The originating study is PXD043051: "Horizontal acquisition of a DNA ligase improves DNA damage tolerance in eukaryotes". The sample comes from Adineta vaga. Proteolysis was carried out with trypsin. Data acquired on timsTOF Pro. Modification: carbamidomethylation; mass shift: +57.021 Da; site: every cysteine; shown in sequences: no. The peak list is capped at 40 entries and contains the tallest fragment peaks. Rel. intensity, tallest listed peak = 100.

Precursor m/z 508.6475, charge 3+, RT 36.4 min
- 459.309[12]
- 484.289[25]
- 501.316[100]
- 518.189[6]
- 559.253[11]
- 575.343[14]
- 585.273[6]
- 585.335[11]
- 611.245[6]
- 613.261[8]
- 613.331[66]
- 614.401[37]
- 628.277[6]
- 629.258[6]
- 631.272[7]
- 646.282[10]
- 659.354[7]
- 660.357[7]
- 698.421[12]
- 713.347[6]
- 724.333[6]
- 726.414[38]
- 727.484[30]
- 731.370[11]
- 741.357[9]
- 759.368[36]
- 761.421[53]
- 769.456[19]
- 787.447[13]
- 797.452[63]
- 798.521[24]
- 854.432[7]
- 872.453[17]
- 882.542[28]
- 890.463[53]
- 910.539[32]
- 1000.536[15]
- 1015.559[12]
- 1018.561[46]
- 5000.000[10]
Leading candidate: RVVEEIAIIPTKR, 99%
PTMs: none
Monoisotopic mass: 1522.9195 Da
Mass error: +0.8 ppm
Matched intensity: 55%
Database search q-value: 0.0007
Order not fixed by the main ion series: R1-E4, P10-R13
Assigned peaks:
y4: 501.316
y5 +I: 614.401
y6 +I: 727.484
y7 +A: 798.521
b4: 484.289
b5 +E: 613.331
b6 +I: 726.414
b7 +A: 797.452
b8 +I: 910.539
a5: 585.335
a6: 698.421
a7: 769.456
a8: 882.542